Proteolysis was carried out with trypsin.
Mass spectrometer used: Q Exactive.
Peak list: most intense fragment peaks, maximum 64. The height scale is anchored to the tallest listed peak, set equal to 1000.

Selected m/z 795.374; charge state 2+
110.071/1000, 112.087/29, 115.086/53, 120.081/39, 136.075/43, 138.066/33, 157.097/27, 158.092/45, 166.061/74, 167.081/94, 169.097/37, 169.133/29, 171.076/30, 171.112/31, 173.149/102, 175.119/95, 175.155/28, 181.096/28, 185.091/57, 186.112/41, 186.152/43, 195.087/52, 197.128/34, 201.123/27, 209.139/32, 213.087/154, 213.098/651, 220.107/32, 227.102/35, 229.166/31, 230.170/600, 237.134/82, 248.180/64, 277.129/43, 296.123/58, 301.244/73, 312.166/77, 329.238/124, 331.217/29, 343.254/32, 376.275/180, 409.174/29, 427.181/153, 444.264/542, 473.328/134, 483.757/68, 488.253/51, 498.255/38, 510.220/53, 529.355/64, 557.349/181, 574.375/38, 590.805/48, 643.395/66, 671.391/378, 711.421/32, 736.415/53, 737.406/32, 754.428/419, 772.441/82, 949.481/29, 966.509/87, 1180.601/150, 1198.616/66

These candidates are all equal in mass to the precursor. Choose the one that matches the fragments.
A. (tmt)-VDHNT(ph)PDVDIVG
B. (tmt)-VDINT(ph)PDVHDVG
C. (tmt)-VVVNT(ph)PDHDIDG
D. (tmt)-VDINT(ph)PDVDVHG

Pick D, (tmt)-VDINT(ph)PDVDVHG. Matched fragment ions of the b and y series: 2 for A, 4 for B, 1 for C and 6 for D.

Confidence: confident
Peaks accounted for:
110.071,Imm-H
213.098,y2
230.170,tag ion
444.264,b2
754.428,b5-H3PO4
671.391,b4
557.349,b3
213.087,int PD
427.181,int PDVD
1180.601,b9-H3PO4
329.238,b1
966.509,b7-H3PO4
237.134,int VH
312.166,y3
301.244,a1
643.395,a4
529.355,a3
185.091,int PD-CO
195.087,y2-H2O
209.139,int VH-CO